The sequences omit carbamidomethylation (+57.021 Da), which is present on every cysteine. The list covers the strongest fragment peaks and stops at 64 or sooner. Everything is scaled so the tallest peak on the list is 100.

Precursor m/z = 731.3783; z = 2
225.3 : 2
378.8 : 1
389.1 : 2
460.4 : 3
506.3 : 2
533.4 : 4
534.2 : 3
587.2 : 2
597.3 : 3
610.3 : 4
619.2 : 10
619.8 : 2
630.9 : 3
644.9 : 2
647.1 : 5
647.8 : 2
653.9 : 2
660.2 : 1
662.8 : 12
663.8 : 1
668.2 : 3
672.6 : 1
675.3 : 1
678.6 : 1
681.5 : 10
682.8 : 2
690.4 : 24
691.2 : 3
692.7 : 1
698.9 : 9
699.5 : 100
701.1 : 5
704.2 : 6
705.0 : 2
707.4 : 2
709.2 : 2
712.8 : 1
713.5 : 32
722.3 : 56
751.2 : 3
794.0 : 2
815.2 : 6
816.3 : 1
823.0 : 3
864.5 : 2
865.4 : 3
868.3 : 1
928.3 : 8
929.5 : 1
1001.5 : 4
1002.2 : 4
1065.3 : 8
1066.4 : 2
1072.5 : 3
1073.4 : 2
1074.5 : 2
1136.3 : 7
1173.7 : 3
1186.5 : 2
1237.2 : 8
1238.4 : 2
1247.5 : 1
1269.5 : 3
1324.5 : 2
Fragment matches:
597.3  y5
668.2  y6 +A
815.2  y7 +M[Oxidation]
928.3  y8 +L
1065.3  y9 +H
1136.3  y10 +A
619.2  y11(2+) +T
662.8  y12(2+) +S
647.1  b6
794.0  b7 +M[Oxidation]
865.4  b8 +A
1269.5  b12-18
722.3  prec-18(2+)
816.3  y7 isotope
1066.4  y9 isotope
Match: HSTAHLM[Oxidation]AHALTR (0.99)
PTMs: oxidation on M7
Theoretical neutral mass: 1460.7307 Da
Precursor error: +7.8 ppm
Intensity explained: 31%
Backbone bonds with an ion: 8 of 12
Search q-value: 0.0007
Organism: Trichococcus patagoniensis
Observed mass: 1460.742 Da

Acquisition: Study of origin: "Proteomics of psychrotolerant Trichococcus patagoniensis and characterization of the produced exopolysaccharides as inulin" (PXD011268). Biological source: Trichococcus patagoniensis. Experimental condition: strain: DSM 18806T; material: cells; treatment: growth at 0 °C; extract: French press lysate, in-gel tryptic digest; fraction: gel slice b. The protein sample was treated with trypsin for digestion. How were the spectra acquired? On LTQ Orbitrap, using CID. Low-resolution MS/MS; allow 0.5 m/z on fragment masses.